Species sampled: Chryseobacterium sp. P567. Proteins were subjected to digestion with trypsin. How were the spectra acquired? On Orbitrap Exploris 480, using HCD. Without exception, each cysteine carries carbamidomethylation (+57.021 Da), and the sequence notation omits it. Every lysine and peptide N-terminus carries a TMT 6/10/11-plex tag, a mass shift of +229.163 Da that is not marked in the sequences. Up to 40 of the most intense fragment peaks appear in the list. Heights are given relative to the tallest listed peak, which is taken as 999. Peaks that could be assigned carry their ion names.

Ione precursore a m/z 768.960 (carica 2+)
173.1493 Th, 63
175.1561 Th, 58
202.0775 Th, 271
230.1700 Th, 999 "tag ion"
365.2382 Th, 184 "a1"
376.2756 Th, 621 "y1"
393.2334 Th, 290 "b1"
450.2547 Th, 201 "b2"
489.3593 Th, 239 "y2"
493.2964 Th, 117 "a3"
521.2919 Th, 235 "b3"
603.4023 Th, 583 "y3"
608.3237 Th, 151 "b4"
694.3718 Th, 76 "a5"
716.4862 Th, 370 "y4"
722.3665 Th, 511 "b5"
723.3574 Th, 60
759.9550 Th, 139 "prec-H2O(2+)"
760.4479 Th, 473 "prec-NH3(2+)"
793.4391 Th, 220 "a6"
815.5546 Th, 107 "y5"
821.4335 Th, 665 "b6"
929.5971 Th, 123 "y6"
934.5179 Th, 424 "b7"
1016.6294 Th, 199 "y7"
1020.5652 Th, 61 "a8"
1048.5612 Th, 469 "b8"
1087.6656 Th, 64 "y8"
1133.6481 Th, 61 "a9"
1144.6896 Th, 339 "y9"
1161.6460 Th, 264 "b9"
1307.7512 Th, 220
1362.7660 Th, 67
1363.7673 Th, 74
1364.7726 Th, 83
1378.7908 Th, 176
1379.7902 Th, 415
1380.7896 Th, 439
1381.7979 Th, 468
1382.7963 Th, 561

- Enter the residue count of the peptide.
  10 residues in total.

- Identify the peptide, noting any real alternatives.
  YGASNVINIK
Confidence: 0.99

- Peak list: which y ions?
  y1, y2, y3, y4, y5, y6, y7, y8 and y9.

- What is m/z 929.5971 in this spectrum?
  m/z 929.5971 represents y6, namely the last 6 residues (NVINIK), charge 1+.

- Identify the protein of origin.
  Electron transfer flavoprotein subunit alpha/FixB family protein (EG352_04240, A0A1Z3W113, Chryseobacterium indologenes), residues 53 to 62; it is shared, with other genes numbering 4.

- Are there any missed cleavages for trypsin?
  None were missed.